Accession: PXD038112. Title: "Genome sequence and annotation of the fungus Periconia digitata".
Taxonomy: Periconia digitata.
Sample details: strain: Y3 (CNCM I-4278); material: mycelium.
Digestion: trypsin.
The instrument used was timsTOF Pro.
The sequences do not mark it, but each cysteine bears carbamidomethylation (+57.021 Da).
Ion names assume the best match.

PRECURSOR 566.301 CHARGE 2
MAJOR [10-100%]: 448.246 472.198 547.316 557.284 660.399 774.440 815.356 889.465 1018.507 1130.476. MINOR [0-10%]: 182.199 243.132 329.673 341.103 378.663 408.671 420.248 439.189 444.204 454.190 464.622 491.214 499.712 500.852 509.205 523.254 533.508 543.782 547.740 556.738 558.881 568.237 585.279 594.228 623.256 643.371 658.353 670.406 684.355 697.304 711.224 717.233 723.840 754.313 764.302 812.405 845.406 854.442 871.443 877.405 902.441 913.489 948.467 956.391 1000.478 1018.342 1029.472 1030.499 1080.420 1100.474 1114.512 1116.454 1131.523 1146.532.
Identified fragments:
b2 243.132
a4 444.204
y4 448.246
b4-H2O 454.190
b4 472.198
y5 547.316
a5 557.284
b5 585.279
y6-NH3 643.371
y6 660.399
b6 684.355
y7 774.440
y8 889.465
y9 1018.507
Suggested sequence: IEDNIVSVSR (confidence 99%)
PTMs: none | Monoisotopic mass: 1130.5932 Da | Matched intensity: 52% | Protein: MPN domain-containing protein (PDIGIT_LOCUS7997, A0A9W4XKG4) | Protein positions: 295-304 | Observed mass: 1130.587 Da | Specificity: one end was not made by the enzyme | Order not shown by the fragments: S7-R10